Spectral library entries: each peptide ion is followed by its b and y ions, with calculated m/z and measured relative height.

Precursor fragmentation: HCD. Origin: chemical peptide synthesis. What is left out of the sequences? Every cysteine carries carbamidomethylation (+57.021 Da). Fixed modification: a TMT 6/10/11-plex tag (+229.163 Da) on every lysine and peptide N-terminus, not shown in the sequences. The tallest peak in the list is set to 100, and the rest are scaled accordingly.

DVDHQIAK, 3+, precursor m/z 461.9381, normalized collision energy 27
344.731	6	y4(2+)
348.679	21	b4(2+)
376.276	34	y1
412.709	100	b5(2+)
413.261	7	y5(2+)
447.313	83	y2
469.251	22	b6(2+)
504.769	6	b7(2+)
559.292	23	b3
560.397	56	y3
688.456	9	y4
696.351	30	b4

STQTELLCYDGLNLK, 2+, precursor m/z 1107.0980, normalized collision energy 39
317.202	41	b1
376.276	98	y1
418.250	34	b2
489.360	43	y2
546.308	49	b3
603.403	41	y3
647.356	34	b4
716.487	9	y4
773.508	79	y5
776.399	100	b5
888.535	16	y6
889.483	65	b6
1002.567	36	b7
1051.599	11	y7
1162.598	10	b8
1211.629	14	y8
1324.713	7	y9
1437.797	3	y10
1440.688	10	b10
1497.709	3	b11
1566.840	2	y11

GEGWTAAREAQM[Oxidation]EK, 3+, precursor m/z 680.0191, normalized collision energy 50
287.192	50	b1
376.276	84	y1
416.234	80	b2
473.256	88	b3
505.318	48	y2
529.783	25	b8(2+)
594.304	11	b9(2+)
629.823	9	b10(2+)
659.335	100	b4
693.852	5	b11(2+)
760.383	95	b5
780.412	2	y4
831.420	71	b6
902.457	41	b7
1258.638	5	b10

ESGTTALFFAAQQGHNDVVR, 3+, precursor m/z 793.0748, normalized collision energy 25
776.399	67	b6
796.406	67	y7
889.483	100	b7
924.465	33	y8
1002.984	33	b17(2+)
1036.551	67	b8
1052.523	67	y9
1123.560	33	y10
1194.597	33	y11

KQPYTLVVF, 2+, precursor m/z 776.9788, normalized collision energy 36
166.086	3	y1
265.155	3	y2
488.305	24	b4(2+)
538.829	97	b5(2+)
587.428	7	b1
595.371	100	b6(2+)
644.905	47	b7(2+)
694.439	6	b8(2+)
715.487	9	b2
975.603	4	b4
1076.651	7	b5
1189.734	6	b6
1288.803	3	b7

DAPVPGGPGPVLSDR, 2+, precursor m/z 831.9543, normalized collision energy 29
175.119	39	y1
290.146	2	y2
345.197	45	b1
377.178	7	y3
416.234	64	b2
490.262	5	y4
513.287	12	b3
526.280	11	y11(2+)
612.355	100	b4
624.341	1	y13(2+)
659.859	4	y14(2+)
686.383	1	y6
766.430	7	b6
840.457	11	y8
897.479	5	y9
920.504	1	b8
954.500	5	y10
977.525	6	b9
1051.553	96	y11
1150.621	4	y12
1173.646	6	b11
1247.674	61	y13
1286.731	6	b12
1318.711	34	y14
1488.790	24	b14

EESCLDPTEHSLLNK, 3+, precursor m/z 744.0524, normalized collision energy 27
359.213	2	b1
376.276	10	y1
470.793	25	y6(2+)
488.255	3	b2
490.319	27	y2
535.314	5	y7(2+)
575.287	1	b3
585.838	2	y8(2+)
603.403	27	y3
634.364	100	y9(2+)
691.878	3	y10(2+)
714.319	24	b10(2+)
716.487	20	y4
735.318	4	b4
757.835	28	b11(2+)
803.519	27	y5
814.377	12	b12(2+)
848.402	4	b5
870.919	10	b13(2+)
927.941	3	b14(2+)
940.578	7	y6
963.429	56	b6
1069.620	1	y7
1161.530	2	b8
1290.572	7	b9

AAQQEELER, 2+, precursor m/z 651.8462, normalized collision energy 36
175.119	100	y1
301.207	45	b1
304.162	7	y2
372.244	39	b2
417.246	36	y3
500.303	41	b3
546.288	39	y4
628.362	32	b4
757.404	55	b5
803.389	12	y6
886.447	99	b6
931.448	25	y7
999.531	41	b7
1002.485	55	y8
1128.573	48	b8

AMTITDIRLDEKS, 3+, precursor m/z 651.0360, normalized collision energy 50
106.050	1	y1
301.207	100	b1
432.248	74	b2
463.308	23	y2
533.295	88	b3
545.327	16	y7(2+)
592.350	21	y3
646.380	20	b4
707.377	15	y4
747.427	8	b5
820.461	10	y5
862.454	28	b6